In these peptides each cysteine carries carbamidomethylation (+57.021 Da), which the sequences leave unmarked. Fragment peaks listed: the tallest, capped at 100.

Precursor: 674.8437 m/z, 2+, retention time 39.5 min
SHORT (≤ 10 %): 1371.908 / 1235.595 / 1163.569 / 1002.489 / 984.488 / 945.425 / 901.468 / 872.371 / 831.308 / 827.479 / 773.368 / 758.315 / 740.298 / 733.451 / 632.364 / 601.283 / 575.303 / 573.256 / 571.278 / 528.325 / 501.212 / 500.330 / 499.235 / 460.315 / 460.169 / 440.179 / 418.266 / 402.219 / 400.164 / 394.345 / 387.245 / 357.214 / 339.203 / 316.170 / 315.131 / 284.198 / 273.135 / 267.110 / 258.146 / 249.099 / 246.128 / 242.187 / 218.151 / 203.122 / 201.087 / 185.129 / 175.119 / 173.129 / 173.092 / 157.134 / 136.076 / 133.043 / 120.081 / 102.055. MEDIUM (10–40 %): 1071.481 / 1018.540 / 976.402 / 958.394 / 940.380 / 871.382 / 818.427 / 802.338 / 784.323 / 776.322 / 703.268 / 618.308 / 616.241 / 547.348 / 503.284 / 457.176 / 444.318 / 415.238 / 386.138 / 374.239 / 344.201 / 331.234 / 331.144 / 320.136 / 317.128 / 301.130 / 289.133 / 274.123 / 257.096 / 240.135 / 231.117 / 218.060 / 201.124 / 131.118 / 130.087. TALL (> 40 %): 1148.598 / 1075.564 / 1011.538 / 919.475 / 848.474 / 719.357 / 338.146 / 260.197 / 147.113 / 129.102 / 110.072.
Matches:
- AEHYDSVSSILK	almost certain
Elemental formula: C59H93N15O21
Calculated monoisotopic mass: 1347.6670 Da
Matched intensity: 41%
Bond coverage: 10 of 11
What each peak is:
- 1011.538: y9
- 110.072: imm(H)
- 1148.598: y10
- 147.113: y1
- 260.197: y2
- 338.146: b3
- 848.474: y8
- 129.102: y1-18
- 130.087: y1-17
- 958.394: b9-18
- 320.136: b3-18
- 802.338: b7
- 703.268: b6
- 784.323: b7-18
- 976.402: b9
- 616.241: b5
- 547.348: y5
- 1071.481: b10-18
- 733.451: y7
- 501.212: b4
- 173.092: a2
- 460.315: y4
- 136.076: imm(Y)
- 102.055: imm(E)
- 201.087: b2
- 242.187: y2-18

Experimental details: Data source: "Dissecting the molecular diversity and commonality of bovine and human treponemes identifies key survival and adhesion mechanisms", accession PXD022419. Sample conditions: organism: Treponema phagedenis; material: cell pellet. Digestion: trypsin. The experiment used Q Exactive as its mass spectrometer.